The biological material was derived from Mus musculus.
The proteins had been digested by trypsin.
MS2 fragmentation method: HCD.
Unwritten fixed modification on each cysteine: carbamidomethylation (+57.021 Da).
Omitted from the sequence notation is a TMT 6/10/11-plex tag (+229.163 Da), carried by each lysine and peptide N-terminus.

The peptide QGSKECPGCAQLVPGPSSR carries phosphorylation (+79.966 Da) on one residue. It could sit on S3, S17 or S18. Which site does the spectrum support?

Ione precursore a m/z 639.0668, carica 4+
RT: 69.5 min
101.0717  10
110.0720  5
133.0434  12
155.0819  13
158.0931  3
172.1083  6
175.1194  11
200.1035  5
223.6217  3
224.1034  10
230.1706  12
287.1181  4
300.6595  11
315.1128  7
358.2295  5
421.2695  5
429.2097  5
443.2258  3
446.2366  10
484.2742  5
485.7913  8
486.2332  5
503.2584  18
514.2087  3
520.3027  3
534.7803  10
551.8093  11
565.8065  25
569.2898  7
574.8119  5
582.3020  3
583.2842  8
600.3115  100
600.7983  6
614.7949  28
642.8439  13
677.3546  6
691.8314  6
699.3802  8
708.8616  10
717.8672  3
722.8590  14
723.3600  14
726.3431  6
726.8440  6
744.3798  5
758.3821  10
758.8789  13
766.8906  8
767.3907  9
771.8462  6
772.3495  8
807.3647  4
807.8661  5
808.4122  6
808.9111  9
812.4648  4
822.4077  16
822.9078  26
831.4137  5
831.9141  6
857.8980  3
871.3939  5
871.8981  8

S3 bears the modification, and the peptide is QGS[+79.9663]KECPGCAQLVPGPSSR. y5 at 503.2584, y6 at 600.3115 and b6(2+) at 614.7949: consistent with S3, not with S17. Looking at y5 at 503.2584, y6 at 600.3115 and b6(2+) at 614.7949, the match is with S3, not with S18.

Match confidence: 0.99
Peaks accounted for: 175.1194 -> y1 +R, 446.2366 -> y4 +PSS, 223.6217 -> y4(2+), 503.2584 -> y5 +G, 600.3115 -> y6 +P, 300.6595 -> y6(2+), 699.3802 -> y7 +V, 812.4648 -> y8 +L, 807.8661 -> y15(2+), 358.2295 -> b1 +Q, 534.7803 -> b5(2+), 614.7949 -> b6(2+) +C, 691.8314 -> b8(2+) +PG, 771.8462 -> b9(2+) +C, 807.3647 -> b10(2+) +A, 871.3939 -> b11(2+) +Q, 158.0931 -> y1-NH3, 429.2097 -> y4-NH3, 486.2332 -> y5-NH3, 582.3020 -> y6-H2O, 583.2842 -> y6-NH3, 484.2742 -> b3-H3PO4, 421.2695 -> b4-H3PO4(2+), 485.7913 -> b5-H3PO4(2+), 565.8065 -> b6-H3PO4(2+), 642.8439 -> b8-H3PO4(2+), 722.8590 -> b9-H3PO4(2+), 758.3821 -> b10-H3PO4(2+), 822.4077 -> b11-H3PO4(2+), 155.0819 -> PG internal, 172.1083 -> AQ-CO internal, 200.1035 -> AQ internal, 315.1128 -> CPG internal, 514.2087 -> PGCAQ internal, 101.0717 -> imm. Q, 133.0434 -> imm. C(cam), 230.1706 -> cleaved tag, 723.3600 -> b9-H3PO4(2+) 13C, 758.8789 -> b10-H3PO4(2+) 13C, 772.3495 -> b9(2+) 13C, 822.9078 -> b11-H3PO4(2+) 13C, 871.8981 -> b11(2+) 13C